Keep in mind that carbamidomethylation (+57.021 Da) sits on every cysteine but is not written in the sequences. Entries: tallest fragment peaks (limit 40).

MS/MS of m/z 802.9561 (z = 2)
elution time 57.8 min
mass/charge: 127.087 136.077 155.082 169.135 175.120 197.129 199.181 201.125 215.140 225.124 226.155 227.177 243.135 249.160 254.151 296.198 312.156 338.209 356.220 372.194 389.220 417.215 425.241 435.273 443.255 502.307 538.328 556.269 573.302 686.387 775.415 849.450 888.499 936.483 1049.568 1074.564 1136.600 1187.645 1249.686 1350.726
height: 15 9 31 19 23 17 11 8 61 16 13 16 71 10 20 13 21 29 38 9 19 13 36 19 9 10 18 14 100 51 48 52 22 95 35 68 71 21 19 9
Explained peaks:
  175.120 y1 +R
  573.302 y5
  686.387 y6 +L
  849.450 y7 +Y
  936.483 y8 +S
  1049.568 y9 +L
  1136.600 y10 +S
  1249.686 y11 +L
  243.135 b2 +EI
  356.220 b3 +L
  225.124 b2-H2O
  338.209 b3-H2O
  538.328 b5-H2O
  215.140 a2
  199.181 int IL-CO
  201.125 int LS
  227.177 int IL
  136.077 Y immonium
Putative peptide: EILLSLSYLPTAER
Certainty: high, 90%
Mods: none
Precursor mass error: +9.7 ppm
Backbone bonds with an ion: 9 of 13
Protein match: Synaptotagmin-12 (SYT12, Q8IV01)
Protein positions: 286-299
Protein's organism: Homo sapiens
Residues the ladder does not order: E1-I2, P10-E13

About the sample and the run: The specimen is from Homo sapiens. Precursors were fragmented using HCD.